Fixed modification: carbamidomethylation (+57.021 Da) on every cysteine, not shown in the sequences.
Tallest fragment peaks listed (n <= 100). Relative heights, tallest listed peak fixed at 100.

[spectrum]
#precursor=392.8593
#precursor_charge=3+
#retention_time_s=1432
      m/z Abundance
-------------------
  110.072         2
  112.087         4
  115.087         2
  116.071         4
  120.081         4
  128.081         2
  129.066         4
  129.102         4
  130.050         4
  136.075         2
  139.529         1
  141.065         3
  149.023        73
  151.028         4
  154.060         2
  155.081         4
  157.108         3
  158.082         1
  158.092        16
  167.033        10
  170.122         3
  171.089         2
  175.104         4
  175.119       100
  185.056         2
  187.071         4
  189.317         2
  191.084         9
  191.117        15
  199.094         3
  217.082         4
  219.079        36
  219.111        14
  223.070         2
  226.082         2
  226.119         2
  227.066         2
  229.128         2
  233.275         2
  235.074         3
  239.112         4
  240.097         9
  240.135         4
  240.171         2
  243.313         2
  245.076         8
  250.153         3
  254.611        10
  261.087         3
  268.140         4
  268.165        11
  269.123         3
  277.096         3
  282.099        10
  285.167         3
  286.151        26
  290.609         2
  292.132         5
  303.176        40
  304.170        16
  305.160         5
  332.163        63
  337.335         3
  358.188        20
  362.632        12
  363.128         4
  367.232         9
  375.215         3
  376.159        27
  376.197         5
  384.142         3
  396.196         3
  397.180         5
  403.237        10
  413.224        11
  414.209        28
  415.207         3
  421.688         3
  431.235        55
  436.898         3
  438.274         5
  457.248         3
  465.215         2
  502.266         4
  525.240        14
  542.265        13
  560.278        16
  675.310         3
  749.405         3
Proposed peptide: M[Oxidation]ALVADEQQR
Match confidence: confident, 99%
Mods: oxidation on M1
Elemental formula: C47H81N15O18S
Explained intensity: 57%
Bonds covered: 7 of 9
Protein's organism: Homo sapiens
Peak assignments:
175.119 → y1
303.176 → y2
560.278 → y4
675.310 → y5
219.079 → b2
332.163 → b3
431.235 → b4
502.266 → b5
157.108 → y1-H2O
158.092 → y1-NH3
285.167 → y2-H2O
286.151 → y2-NH3
414.209 → y3-NH3
542.265 → y4-H2O
155.081 → b2-CH4SO
268.165 → b3-CH4SO
367.232 → b4-CH4SO
413.224 → b4-H2O
191.084 → a2
304.170 → a3
403.237 → a4
187.071 → internal-AD
217.082 → internal-DE-CO
227.066 → internal-DE-H2O
245.076 → internal-DE
112.087 → imm. R-NH3

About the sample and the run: Sample: Homo sapiens. For digestion, trypsin was used. Note that fragmentation was by HCD.